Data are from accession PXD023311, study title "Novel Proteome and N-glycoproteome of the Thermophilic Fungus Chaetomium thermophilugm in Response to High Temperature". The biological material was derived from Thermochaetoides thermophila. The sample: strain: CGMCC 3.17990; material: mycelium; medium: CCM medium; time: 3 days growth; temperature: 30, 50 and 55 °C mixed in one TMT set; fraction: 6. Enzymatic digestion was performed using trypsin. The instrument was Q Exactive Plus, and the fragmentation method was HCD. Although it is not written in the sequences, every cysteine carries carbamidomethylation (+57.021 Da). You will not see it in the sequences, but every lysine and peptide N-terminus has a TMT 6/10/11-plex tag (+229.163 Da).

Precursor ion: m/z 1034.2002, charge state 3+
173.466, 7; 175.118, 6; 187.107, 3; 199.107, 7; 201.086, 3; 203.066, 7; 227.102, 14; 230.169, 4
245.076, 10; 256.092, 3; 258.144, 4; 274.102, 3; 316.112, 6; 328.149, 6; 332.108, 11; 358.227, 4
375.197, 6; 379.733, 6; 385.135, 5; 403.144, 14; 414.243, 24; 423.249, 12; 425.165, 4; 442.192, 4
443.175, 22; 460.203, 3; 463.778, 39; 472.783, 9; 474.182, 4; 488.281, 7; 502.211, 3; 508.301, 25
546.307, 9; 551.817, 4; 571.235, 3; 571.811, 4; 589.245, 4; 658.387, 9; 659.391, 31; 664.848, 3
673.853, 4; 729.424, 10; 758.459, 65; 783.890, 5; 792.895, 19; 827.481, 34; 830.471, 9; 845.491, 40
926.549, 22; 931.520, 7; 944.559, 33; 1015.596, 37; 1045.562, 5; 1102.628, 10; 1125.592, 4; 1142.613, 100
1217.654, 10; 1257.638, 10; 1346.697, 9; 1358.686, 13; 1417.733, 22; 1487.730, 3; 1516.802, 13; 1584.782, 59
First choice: QSTLVSVASDEAVPETDPNTTAGLLAER
Probability correct: 0.99
Chemical formula: C128[13C]4H219N34[15N]O50
Matched intensity: 82%
Cleavages seen: 24 of 27
Protein: PH domain-containing protein (CTHT_0043960, G0S8Z2)
Protein positions: 76-103
Organism: Chaetomium thermophilum
Measured neutral mass: 3099.579 Da
Residues the ladder does not order: S2-T3, G23-L24, A26-E27
What each peak is:
- 175.12: y1
- 375.20: y3
- 488.28: y4
- 658.39: y6
- 729.42: y7
- 830.47: y8
- 931.52: y9
- 1045.56: y10
- 1142.61: y11
- 571.81: y11(2+)
- 1257.64: y12
- 1358.69: y13
- 1487.73: y14
- 1584.78: y15
- 792.90: y15(2+)
- 358.23: b1
- 546.31: b3
- 659.39: b4
- 758.46: b5
- 845.49: b6
- 944.56: b7
- 1015.60: b8
- 1102.63: b9
- 1217.65: b10
- 1346.70: b11
- 1417.73: b12
- 1516.80: b13
- 1125.59: y11-17
- 783.89: y15-18(2+)
- 827.48: b6-18
- 926.55: b7-18
- 187.11: int VS
- 199.11: int PE-28
- 201.09: int EA
- 203.07: int SD
- 227.10: int PE
- 245.08: int DE
- 256.09: int ASD-18
- 258.14: int SVA
- 274.10: int ASD
- 316.11: int DEA
- 328.15: int PET
- 332.11: int SDE
- 403.14: int ASDE
- 443.18: int PETD
- 230.17: tag ion